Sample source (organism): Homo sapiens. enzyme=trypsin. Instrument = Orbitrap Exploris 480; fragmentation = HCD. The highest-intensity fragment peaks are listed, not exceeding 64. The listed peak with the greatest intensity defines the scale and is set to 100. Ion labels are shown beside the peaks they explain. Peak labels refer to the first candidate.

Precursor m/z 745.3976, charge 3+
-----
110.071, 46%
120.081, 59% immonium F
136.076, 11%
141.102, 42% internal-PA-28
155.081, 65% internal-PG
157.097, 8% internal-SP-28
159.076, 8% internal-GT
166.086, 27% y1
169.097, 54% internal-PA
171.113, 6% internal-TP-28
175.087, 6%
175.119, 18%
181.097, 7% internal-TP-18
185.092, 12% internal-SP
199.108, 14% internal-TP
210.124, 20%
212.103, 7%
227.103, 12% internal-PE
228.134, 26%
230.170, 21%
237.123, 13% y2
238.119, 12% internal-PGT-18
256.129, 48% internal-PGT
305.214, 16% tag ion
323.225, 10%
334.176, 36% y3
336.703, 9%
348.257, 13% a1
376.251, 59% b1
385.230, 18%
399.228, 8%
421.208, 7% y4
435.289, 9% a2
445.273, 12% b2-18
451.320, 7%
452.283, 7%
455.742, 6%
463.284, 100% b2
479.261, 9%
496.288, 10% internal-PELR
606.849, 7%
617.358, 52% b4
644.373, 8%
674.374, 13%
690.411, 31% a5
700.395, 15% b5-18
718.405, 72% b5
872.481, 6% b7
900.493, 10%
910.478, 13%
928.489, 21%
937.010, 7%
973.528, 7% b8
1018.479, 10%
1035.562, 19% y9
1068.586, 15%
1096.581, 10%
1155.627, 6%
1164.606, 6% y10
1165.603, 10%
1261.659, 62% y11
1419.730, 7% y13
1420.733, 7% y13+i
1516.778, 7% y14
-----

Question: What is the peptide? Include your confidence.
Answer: (+304.21)-ASPGTPGTPELRPTFSPAF (confidence 99%)